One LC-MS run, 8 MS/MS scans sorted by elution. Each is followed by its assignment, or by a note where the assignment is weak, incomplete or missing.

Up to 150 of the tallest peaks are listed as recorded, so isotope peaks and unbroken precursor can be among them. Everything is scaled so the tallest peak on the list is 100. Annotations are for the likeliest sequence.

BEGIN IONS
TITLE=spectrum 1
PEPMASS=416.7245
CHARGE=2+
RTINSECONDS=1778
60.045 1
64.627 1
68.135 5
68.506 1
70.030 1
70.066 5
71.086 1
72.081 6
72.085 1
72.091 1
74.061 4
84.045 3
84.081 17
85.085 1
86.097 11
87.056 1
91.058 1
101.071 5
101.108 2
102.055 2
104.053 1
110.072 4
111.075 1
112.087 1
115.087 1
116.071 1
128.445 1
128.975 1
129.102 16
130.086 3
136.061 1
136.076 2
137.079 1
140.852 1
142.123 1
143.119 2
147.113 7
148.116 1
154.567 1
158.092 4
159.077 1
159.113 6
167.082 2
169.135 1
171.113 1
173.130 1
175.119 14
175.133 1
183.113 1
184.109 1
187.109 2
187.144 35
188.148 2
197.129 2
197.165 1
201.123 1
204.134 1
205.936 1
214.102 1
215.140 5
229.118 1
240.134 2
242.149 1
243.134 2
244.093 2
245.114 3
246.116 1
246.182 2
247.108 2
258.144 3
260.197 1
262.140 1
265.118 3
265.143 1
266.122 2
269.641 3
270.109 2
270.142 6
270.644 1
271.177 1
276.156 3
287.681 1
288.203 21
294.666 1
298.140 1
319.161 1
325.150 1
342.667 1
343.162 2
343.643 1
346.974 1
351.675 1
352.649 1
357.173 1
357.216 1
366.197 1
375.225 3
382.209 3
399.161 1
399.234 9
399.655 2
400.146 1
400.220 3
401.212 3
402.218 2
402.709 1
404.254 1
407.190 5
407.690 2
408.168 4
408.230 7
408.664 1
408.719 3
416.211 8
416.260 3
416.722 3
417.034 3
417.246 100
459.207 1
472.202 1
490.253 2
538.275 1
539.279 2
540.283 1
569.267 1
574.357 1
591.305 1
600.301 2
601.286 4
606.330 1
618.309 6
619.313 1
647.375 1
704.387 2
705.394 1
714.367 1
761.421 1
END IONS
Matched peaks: {"147.113": "y1", "276.156": "y2", "375.225": "y3", "490.253": "y4", "618.309": "y5", "366.197": "y6 2+", "215.140": "b2", "129.102": "y1-H2O", "130.086": "y1-NH3", "258.144": "y2-H2O", "357.216": "y3-H2O", "600.301": "y5-H2O", "601.286": "y5-NH3", "714.367": "y6-NH3", "197.129": "b2-H2O", "539.279": "b5-H2O", "74.061": "a1", "187.144": "a2", "416.722": "precursor 2+", "343.162": "internal-QDV", "472.202": "internal-QDVE", "72.081": "V immonium", "84.045": "E-H2O immonium", "84.081": "K-NH3 immonium", "86.097": "L/I immonium", "101.071": "Q immonium", "101.108": "K immonium", "102.055": "E immonium", "85.085": "K-NH3 immonium isotope", "148.116": "y1 isotope", "188.148": "a2 isotope", "540.283": "b5-H2O isotope", "619.313": "y5 isotope"}
Peptide matches:
* TIQDVEK	90%
Formula: C35H61N9O14 | Theoretical neutral mass: 831.4338 Da | Matched intensity: 34% | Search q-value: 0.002 | Taxon: Staphylococcus aureus | Residues whose order the peaks leave open: none

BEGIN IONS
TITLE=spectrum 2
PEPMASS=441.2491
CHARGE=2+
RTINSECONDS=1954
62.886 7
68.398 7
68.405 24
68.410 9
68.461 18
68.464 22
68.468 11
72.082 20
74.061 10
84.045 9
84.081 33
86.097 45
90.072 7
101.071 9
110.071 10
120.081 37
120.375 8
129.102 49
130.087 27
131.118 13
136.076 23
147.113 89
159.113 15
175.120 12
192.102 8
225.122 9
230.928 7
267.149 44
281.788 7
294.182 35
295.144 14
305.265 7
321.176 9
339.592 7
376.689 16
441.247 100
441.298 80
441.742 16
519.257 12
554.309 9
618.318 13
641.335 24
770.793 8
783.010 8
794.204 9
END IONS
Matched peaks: nothing assigned
Peptide matches: unassigned

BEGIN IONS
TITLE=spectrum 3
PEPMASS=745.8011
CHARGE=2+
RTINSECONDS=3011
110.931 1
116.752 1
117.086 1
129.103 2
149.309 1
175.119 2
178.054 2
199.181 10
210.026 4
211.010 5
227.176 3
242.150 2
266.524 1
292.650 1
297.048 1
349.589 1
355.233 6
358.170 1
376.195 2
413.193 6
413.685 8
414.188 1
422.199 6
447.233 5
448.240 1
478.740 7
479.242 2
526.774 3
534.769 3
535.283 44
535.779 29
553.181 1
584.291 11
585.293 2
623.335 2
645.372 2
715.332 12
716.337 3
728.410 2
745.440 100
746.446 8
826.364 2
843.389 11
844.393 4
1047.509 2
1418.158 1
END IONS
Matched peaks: nothing assigned
Peptide matches: unidentified

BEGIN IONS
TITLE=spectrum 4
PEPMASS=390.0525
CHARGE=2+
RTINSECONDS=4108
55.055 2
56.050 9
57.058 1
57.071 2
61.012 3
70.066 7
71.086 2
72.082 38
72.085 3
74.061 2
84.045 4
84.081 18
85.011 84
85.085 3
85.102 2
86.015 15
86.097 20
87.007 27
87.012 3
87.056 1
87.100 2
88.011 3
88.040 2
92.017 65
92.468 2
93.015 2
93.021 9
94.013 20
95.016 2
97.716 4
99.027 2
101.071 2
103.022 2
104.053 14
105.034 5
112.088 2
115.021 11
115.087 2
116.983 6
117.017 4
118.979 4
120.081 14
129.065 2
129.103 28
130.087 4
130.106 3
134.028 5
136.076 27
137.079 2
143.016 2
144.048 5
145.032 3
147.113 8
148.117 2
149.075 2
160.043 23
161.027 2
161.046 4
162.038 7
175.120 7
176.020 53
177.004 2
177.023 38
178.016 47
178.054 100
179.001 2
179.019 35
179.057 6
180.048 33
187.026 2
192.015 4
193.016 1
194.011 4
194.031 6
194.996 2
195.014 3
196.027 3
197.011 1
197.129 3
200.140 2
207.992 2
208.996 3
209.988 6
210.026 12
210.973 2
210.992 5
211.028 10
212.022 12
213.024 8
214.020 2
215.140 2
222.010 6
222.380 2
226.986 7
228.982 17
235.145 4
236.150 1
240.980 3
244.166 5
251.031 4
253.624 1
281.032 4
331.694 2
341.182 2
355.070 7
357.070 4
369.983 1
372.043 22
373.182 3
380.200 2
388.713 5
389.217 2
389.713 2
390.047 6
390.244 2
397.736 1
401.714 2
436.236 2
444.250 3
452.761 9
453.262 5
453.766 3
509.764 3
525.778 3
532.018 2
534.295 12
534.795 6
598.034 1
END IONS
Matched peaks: nothing assigned
Peptide matches: not identified

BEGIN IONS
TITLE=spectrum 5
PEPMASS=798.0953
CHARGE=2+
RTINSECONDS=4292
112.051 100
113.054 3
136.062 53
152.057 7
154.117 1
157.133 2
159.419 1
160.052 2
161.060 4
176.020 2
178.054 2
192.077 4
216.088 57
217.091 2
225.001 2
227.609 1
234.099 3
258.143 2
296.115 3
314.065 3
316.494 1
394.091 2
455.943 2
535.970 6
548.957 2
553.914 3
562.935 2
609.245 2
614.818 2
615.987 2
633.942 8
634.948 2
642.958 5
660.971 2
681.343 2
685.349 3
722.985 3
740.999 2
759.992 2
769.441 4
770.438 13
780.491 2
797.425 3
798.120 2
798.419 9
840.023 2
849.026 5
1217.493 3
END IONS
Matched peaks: nothing assigned
Peptide matches: unknown

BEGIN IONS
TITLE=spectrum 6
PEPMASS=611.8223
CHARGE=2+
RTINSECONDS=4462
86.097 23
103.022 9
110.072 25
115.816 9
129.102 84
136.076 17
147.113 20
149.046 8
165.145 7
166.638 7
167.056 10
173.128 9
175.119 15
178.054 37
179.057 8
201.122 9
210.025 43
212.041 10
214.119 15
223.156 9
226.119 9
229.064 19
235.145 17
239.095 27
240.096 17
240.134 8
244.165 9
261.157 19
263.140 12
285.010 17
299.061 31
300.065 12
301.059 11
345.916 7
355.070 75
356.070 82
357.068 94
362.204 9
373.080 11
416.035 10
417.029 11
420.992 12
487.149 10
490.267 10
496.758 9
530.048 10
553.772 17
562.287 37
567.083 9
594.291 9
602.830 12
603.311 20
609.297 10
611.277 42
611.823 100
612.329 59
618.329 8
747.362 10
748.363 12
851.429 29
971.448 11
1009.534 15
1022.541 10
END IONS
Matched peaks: nothing assigned
Peptide matches: unknown

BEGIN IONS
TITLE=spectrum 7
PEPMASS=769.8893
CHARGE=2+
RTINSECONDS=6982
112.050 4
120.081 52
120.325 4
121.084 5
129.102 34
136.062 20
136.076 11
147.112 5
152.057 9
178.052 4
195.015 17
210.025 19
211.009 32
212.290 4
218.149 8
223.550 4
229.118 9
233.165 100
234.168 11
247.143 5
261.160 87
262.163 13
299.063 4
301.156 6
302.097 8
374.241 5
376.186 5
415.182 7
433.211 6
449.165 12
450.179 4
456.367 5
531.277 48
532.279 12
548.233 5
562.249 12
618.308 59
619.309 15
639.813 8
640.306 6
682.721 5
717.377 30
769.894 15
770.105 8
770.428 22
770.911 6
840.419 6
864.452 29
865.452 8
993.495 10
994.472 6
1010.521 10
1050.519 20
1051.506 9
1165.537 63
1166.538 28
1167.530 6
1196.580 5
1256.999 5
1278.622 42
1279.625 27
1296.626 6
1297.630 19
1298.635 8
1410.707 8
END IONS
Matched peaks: nothing assigned
Peptide matches: unassigned

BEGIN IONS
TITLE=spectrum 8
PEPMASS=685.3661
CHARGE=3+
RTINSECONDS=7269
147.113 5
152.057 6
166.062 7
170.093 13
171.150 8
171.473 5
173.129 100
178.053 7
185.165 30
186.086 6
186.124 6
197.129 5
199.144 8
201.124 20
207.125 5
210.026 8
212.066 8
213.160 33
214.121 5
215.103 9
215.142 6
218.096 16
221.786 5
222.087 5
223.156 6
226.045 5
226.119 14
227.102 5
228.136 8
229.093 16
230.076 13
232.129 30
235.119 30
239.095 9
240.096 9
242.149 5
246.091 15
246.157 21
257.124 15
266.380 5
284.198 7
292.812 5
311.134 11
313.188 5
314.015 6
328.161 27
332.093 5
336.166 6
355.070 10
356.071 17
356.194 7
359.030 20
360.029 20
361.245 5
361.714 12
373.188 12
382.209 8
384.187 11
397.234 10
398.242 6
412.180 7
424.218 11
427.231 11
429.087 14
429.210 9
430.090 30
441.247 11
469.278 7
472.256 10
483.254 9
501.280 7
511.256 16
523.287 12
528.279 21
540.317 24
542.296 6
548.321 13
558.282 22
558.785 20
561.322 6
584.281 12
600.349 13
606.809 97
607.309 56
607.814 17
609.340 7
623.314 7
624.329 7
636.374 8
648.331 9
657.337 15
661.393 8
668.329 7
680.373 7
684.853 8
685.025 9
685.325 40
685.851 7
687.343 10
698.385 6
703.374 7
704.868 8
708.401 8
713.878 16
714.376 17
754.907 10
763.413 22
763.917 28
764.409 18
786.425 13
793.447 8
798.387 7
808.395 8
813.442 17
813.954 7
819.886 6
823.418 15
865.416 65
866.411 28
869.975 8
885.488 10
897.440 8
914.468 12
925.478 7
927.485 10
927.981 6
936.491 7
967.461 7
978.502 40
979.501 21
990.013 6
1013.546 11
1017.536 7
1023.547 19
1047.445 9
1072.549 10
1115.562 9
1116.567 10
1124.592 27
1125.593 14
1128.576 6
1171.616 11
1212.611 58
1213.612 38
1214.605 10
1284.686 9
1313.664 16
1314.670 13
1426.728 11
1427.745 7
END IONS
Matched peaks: nothing assigned
Peptide matches: none found

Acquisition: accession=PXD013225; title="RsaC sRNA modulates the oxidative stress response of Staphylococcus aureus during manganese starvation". The sample analysed here came from Staphylococcus aureus. Experimental condition: material: cytoplasmic proteins; method: label-free nanoLC-MS/MS. Cleaved with trypsin.